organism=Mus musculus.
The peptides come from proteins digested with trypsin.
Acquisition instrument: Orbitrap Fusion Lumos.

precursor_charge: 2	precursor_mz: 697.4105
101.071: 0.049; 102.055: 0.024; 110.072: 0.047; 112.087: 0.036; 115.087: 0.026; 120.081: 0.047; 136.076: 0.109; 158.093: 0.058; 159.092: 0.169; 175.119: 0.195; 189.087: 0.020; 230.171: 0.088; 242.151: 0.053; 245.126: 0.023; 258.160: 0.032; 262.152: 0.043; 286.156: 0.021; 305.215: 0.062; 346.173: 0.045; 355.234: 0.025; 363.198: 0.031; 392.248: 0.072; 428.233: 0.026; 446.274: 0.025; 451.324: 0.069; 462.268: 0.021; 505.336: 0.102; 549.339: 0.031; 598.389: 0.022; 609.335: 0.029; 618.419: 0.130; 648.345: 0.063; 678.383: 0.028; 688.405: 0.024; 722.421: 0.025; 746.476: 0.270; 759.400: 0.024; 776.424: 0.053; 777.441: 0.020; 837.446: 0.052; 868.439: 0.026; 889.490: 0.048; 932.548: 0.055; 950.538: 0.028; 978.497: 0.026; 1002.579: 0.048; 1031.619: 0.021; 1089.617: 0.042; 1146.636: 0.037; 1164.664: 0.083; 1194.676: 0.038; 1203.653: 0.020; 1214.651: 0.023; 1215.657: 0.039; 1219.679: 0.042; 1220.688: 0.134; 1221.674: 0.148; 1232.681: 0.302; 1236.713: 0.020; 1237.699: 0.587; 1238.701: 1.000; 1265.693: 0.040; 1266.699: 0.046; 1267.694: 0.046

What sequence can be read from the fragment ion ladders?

From precursor m/z 697.4105 and charge 2+, the neutral mass comes to 1392.806 Da.

The y series is read from the C-terminus and starts from water plus a proton (19.018):
y1 175.119: +156.101 = R
y2 262.152: +87.033 = S
y3 363.198: +101.046 = T
y4 462.268: +99.070 = V
y5 648.345: +186.077 = W
y7 889.490: +241.145 = tentatively L/I + Q, order unknown
y8 1002.579: +113.089 = L/I
The last y ion falls 391.23 short of MH+, which corresponds to S with the terminal +304.21

b ions, from the N-terminus, starting at a proton (1.007):
b1 392.248: +391.241 = S with the terminal +304.21
b2 505.336: +113.088 = L/I
b3 618.419: +113.083 = L/I
b4 746.476: +128.057 = Q
b5 932.548: +186.072 = W
b6 1031.619: +99.071 = V
b8 1219.679: +188.060 = tentatively G + M, or S + T, order unknown
Last b ion to whole peptide (MH+, less water): 156.12 = R

The peptide that matches is [TMTpro]-SLLQWVTSR, with a calculated mass of 1392.805 Da. Telling L from I takes more than these masses.

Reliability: confident
Peak labels:
mz,ion
101.071,Imm-Q
112.087,Imm-R-NH3
158.093,y1-NH3+
159.092,Imm-W
175.119,y1+
245.126,y2-NH3+
262.152,y2+
305.215,cleaved tag
346.173,y3-NH3+
355.234,int(LLQ)
363.198,y3+
392.248,b1+
428.233,int(LQW)
462.268,y4+
505.336,b2+
618.419,b3+
648.345,y5+
688.405,p-H2O++
746.476,b4+
889.490,y7+
932.548,b5+
1002.579,y8+
1031.619,b6+
1219.679,b8+